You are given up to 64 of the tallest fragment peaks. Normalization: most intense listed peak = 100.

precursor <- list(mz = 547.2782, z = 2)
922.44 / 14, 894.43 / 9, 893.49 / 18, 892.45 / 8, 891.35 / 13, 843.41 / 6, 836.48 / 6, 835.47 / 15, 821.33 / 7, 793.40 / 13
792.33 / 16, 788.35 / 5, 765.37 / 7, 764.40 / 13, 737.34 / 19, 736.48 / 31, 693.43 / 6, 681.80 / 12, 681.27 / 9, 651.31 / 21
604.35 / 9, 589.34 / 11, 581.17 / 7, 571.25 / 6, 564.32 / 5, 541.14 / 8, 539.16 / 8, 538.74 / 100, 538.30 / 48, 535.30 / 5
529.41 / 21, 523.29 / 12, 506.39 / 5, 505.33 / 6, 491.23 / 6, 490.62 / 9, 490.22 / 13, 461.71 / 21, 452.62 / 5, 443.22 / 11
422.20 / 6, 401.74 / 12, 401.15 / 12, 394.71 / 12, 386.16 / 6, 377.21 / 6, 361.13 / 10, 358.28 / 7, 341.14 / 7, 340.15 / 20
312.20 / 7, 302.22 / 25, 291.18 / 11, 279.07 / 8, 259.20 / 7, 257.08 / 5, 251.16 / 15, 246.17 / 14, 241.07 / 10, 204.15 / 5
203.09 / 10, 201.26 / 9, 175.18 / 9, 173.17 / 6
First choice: LSELQTMSGK
Conf.: 0.99
Modified residues: none
Calculated mass: 1092.5485 Da
Precursor mass error: -6.1 ppm
Intensity explained: 34%
Bonds covered: 7 of 9
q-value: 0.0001
Protein: t-SNARE coiled-coil homology domain-containing protein (AB1Y20_010987, A0AB34IN70)
Organism: Prymnesium parvum
Observed mass: 1092.542 Da
Assignments:
173.17 → a2
201.26 → b2
204.15 → y2
291.18 → y3
302.22 → a3
312.20 → b3-H2O
422.20 → y4
443.22 → b4
505.33 → y5-H2O
523.29 → y5
538.74 → precursor-H2O++
571.25 → b5
651.31 → y6
764.40 → y7
765.37 → y7 13C
893.49 → y8
894.43 → y8 13C

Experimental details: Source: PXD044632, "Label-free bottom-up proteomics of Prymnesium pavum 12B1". Taxon: Prymnesium parvum. Experimental condition: strain: 12B1; material: lyophilized cell pellet; extract: tryptic peptides (urea/SDS lysate). Proteins were digested with trypsin. Measured on Orbitrap Fusion (CID). Fragments were measured at unit resolution, so match them within 0.5 m/z.